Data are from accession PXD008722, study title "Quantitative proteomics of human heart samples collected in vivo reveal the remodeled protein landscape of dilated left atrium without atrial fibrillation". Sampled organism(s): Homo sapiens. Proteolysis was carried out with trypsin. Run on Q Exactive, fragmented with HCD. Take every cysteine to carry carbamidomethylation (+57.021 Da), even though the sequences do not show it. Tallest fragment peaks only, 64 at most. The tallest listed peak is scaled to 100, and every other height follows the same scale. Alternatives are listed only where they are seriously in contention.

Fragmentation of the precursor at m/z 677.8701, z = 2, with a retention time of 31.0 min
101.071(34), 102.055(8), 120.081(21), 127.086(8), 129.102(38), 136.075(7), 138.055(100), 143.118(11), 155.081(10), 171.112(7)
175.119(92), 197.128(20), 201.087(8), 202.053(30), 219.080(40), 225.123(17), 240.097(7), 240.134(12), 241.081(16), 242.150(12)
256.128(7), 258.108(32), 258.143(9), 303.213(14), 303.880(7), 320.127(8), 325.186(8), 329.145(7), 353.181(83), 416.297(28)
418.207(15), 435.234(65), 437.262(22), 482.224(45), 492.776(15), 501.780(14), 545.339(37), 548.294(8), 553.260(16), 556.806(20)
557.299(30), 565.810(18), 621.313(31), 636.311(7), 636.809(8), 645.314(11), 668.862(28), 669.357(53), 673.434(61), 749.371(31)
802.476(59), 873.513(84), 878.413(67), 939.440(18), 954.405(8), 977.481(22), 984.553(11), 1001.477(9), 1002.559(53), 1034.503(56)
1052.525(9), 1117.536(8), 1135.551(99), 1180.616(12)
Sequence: (pyro)-QLQEAEKELKR (99%)
Elemental formula: C58H99N17O20
Precursor error: +0.3 ppm
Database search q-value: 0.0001
Protein match: Laminin subunit gamma-1 (LAMC1, P11047)
Position in protein: 1467-1477
Protein's organism: Homo sapiens
Measured neutral mass: 1353.726 Da
Residues whose order the peaks leave open: Q1-L2
Fragment matches: 175.119 y1, 303.213 y2, 416.297 y3, 545.339 y4, 673.434 y5, 802.476 y6, 873.513 y7, 437.262 y7²⁺, 1002.559 y8, 501.780 y8²⁺, 565.810 y9²⁺, 225.123 b2, 353.181 b3, 482.224 b4, 553.260 b5, 939.440 b8, 1052.525 b9, 1180.616 b10, 984.553 y8-H2O, 492.776 y8-H2O²⁺, 556.806 y9-H2O²⁺, 557.299 y9-NH3²⁺, 1034.503 b9-H2O, 197.128 a2, 325.186 a3, 668.862 p-H2O²⁺, 669.357 p-NH3²⁺, 201.087 internal EA, 240.097 internal QE-H2O, 240.134 internal EK-H2O, 242.150 internal LQ, 258.108 internal QE, 258.143 internal EK, 329.145 internal QEA, 101.071 immonium Q, 102.055 immonium E
Probable co-eluting peptide: AM(ox)TGVEQWPYR (2+, m/z 677.32): 219.080 b2, 320.127 b3, 435.234 y3, 621.313 y4, 749.371 y5, 878.413 y6, 977.481 y7, 1135.551 y9